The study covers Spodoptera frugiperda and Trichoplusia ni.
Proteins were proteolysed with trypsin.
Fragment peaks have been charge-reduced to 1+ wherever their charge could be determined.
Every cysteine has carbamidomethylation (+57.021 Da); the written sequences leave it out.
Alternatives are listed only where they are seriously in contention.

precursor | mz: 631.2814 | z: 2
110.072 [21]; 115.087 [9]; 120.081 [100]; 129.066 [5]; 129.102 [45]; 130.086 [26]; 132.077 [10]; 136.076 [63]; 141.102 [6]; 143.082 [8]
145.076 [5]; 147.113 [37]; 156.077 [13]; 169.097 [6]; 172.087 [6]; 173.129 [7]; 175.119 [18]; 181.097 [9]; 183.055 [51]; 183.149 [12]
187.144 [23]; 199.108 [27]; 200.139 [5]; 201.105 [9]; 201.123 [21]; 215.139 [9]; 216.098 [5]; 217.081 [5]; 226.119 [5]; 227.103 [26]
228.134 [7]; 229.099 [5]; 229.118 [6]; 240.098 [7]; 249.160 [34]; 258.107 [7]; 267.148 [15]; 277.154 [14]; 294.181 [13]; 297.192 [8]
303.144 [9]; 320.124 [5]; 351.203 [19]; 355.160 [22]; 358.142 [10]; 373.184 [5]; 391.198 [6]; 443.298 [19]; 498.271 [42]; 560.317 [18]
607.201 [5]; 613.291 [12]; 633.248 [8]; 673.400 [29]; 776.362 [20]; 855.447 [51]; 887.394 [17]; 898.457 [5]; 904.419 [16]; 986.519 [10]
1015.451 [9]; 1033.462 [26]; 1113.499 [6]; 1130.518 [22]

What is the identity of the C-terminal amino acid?
Lysine, i.e. K.

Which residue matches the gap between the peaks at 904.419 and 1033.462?
Observed difference: 129.043. Matching residue: glutamate (E). Residue mass: 129.043.

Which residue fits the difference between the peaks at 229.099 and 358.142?
The spacing comes out at 129.043. That corresponds to glutamate (E), residue mass 129.043.

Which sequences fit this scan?
MPEQYDFGFK
Posterior probability: 99%
Other contenders: none close

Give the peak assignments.
120.08 Imm-F | 129.10 y1-H2O | 130.09 y1-NH3 | 136.08 Imm-Y | 147.11 y1 | 199.11 int PE-CO | 201.11 a2 | 227.10 int PE | 229.10 b2 | 240.10 int EQ-H2O | 258.11 int EQ | 277.15 y2-NH3 | 294.18 y2 | 320.12 int DFG | 351.20 y3 | 355.16 int PEQ | 358.14 b3 | 498.27 y4 | 633.25 int PEQYD | 776.36 y6 | 887.39 y7-NH3 | 904.42 y7 | 1015.45 y8-H2O | 1033.46 y8 | 1130.52 y9

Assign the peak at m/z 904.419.
Peak at m/z 904.419, assigned y7: the last 7 residues (QYDFGFK), charge 1+.

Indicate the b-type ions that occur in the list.
b2 and b3.

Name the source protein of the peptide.
protein-tyrosine-phosphatase (SFRICE_002298, A0A2H1WRL6, Spodoptera frugiperda), residues 737 to 746; the same sequence is also encoded elsewhere (other genes: 1).